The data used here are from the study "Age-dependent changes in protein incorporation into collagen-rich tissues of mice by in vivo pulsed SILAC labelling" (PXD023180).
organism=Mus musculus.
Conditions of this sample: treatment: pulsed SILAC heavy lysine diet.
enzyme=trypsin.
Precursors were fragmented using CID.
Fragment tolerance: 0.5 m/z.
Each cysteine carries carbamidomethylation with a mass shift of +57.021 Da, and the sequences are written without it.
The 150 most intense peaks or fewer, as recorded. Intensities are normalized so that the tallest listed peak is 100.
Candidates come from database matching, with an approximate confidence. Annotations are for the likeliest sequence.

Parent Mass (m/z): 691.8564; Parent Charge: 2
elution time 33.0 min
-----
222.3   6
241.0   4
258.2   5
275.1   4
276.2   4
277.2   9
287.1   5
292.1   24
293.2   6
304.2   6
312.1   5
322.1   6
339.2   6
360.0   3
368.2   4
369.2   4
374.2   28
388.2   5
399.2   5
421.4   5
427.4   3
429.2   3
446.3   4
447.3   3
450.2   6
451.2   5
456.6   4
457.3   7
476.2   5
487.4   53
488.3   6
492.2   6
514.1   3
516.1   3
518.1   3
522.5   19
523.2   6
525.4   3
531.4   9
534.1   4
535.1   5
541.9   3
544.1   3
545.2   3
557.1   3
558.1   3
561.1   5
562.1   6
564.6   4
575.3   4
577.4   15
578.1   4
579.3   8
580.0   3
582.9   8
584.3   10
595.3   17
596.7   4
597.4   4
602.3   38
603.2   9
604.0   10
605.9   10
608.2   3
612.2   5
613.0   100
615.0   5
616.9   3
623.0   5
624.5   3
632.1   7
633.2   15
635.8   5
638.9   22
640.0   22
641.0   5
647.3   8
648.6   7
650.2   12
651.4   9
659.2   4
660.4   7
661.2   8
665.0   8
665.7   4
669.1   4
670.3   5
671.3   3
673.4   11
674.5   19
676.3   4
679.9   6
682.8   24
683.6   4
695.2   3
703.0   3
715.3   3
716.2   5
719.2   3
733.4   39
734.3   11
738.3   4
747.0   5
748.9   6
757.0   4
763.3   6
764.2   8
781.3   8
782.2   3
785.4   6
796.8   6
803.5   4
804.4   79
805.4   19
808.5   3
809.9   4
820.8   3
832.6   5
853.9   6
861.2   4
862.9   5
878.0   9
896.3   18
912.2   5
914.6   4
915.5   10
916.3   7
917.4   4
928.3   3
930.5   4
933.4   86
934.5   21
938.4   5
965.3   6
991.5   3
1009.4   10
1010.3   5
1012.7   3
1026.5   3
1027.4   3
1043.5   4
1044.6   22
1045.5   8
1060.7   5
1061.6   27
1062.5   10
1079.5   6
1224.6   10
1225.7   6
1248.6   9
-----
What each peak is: 374.2 -> y3+, 487.4 -> y4+, 602.3 -> y5+, 733.4 -> y6+, 804.4 -> y7+, 933.4 -> y8+, 1061.6 -> y9+, 531.4 -> y9++, 1224.6 -> y10+, 613.0 -> y10++, 322.1 -> b3+, 450.2 -> b4+, 579.3 -> b5+, 650.2 -> b6+, 781.3 -> b7+, 896.3 -> b8+, 1009.4 -> b9+, 584.3 -> y5-H2O+, 915.5 -> y8-H2O+, 1044.6 -> y9-NH3+, 604.0 -> y10-H2O++, 562.1 -> b5-NH3+, 633.2 -> b6-NH3+, 763.3 -> b7-H2O+, 764.2 -> b7-NH3+, 682.8 -> prec-H2O++, 488.3 -> y4+ M+1, 603.2 -> y5+ M+1, 734.3 -> y6+ M+1, 782.2 -> b7+ M+1, 805.4 -> y7+ M+1, 934.5 -> y8+ M+1, 1010.3 -> b9+ M+1, 1045.5 -> y9-NH3+ M+1, 1062.5 -> y9+ M+1, 1225.7 -> y10+ M+1
First choice: SAYQEAMDISK(+6)K(+6) (firm)
Mods: a heavy SILAC label on K11 and a heavy SILAC label on K12
Cleavages seen: 8 of 11
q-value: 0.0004
Neutral mass: 1381.698 Da